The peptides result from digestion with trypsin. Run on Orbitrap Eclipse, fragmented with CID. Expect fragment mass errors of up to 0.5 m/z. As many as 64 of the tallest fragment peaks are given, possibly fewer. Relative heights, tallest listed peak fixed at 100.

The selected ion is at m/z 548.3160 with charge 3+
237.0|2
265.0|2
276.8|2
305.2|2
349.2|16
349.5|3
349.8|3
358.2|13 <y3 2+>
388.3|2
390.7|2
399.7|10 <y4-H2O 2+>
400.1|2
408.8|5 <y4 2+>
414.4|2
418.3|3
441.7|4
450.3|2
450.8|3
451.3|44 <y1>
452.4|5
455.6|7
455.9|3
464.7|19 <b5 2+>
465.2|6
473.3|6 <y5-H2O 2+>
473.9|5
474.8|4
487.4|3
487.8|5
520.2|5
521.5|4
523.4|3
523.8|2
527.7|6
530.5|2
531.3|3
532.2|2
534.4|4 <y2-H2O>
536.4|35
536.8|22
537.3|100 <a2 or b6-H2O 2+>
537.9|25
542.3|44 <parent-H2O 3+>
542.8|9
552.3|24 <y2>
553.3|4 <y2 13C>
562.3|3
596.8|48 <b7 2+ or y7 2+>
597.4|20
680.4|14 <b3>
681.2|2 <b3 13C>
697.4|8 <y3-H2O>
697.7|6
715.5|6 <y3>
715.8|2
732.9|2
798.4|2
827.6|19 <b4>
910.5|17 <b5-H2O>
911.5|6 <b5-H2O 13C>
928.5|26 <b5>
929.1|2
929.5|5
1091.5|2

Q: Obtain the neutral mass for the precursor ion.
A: A neutral mass of 1641.926 Da follows from (m/z − 1.00728) × 3.

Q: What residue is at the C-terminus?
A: Lysine (K)

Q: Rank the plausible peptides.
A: [+304.2071]-FLDFTYTK[+304.2071], 99%